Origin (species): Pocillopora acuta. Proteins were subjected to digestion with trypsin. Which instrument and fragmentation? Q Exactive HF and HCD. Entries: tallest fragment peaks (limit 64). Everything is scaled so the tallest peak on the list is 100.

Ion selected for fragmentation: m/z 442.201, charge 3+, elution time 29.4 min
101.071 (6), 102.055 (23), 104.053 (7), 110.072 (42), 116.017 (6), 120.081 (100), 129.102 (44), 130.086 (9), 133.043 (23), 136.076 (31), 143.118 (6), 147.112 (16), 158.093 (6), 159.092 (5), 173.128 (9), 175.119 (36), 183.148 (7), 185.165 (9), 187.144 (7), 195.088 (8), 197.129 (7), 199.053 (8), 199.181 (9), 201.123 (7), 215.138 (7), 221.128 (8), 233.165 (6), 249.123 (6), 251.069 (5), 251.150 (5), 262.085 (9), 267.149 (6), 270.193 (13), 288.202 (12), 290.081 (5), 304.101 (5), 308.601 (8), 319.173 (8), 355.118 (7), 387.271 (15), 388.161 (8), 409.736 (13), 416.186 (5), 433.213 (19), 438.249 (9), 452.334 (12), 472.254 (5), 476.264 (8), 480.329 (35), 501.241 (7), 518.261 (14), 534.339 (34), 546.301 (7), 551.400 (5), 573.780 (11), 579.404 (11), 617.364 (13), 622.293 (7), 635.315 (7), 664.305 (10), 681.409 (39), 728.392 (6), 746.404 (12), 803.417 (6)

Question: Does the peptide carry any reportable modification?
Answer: Yes, it carries carbamidomethylation on C1 and carbamidomethylation on C3.

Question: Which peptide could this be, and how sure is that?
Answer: C(+57.02)EC(+57.02)GHFFVLR (99%)

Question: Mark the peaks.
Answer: immonium E 102.055 | immonium H 110.072 | immonium F 120.081 | a1 133.043 | y1-NH3 158.093 | y1 175.119 | internal GH 195.088 | a2 262.085 | y2-H2O 270.193 | y2 288.202 | b2 290.081 | internal C(+57.02)GH 355.118 | y3 387.271 | y6 2+ 409.736 | y7 2+ 438.249 | y8 2+ 518.261 | y4 534.339 | y9-H2O 2+ 573.780 | y5 681.409

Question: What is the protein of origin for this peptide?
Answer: Uncharacterized protein (PMEA_00004039, A0AAU9WDZ7, Pocillopora meandrina), residues 125 to 134.

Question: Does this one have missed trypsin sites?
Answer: No.